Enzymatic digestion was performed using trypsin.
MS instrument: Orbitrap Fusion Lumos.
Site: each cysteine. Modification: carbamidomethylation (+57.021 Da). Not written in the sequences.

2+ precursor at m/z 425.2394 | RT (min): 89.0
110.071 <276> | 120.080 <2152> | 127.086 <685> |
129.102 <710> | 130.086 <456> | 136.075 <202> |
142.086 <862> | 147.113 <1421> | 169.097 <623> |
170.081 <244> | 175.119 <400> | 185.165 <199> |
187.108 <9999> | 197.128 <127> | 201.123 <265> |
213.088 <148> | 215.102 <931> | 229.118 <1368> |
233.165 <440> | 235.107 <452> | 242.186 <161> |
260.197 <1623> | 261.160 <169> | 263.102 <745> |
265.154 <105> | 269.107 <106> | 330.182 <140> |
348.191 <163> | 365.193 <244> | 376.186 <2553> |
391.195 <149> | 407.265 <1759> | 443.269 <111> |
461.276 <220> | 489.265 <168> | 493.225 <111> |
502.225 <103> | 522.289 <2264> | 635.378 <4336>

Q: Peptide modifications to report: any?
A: Nope.

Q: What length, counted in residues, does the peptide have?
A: A total of 7 residues.

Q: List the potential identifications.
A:
1. DVIDFLK	confident, 98%

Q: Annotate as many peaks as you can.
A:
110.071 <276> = n/a | 120.080 <2152> = imm F | 127.086 <685> = n/a |
129.102 <710> = y1-H2O | 130.086 <456> = y1-NH3 | 136.075 <202> = n/a |
142.086 <862> = n/a | 147.113 <1421> = y1 | 169.097 <623> = n/a |
170.081 <244> = n/a | 175.119 <400> = n/a | 185.165 <199> = n/a |
187.108 <9999> = a2 | 197.128 <127> = n/a | 201.123 <265> = internal-ID-CO |
213.088 <148> = n/a | 215.102 <931> = b2 | 229.118 <1368> = internal-ID |
233.165 <440> = internal-FL-CO | 235.107 <452> = internal-DF-CO | 242.186 <161> = y2-H2O |
260.197 <1623> = y2 | 261.160 <169> = internal-FL | 263.102 <745> = internal-DF |
265.154 <105> = n/a | 269.107 <106> = n/a | 330.182 <140> = n/a |
348.191 <163> = n/a | 365.193 <244> = n/a | 376.186 <2553> = internal-IDF |
391.195 <149> = n/a | 407.265 <1759> = y3 | 443.269 <111> = n/a |
461.276 <220> = n/a | 489.265 <168> = n/a | 493.225 <111> = n/a |
502.225 <103> = n/a | 522.289 <2264> = y4 | 635.378 <4336> = y5

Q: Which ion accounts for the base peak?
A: The peak at m/z 187.108 comes from a2, that is, the first 2 residues (DV), charge 1+, minus CO.

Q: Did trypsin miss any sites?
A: The peptide contains none.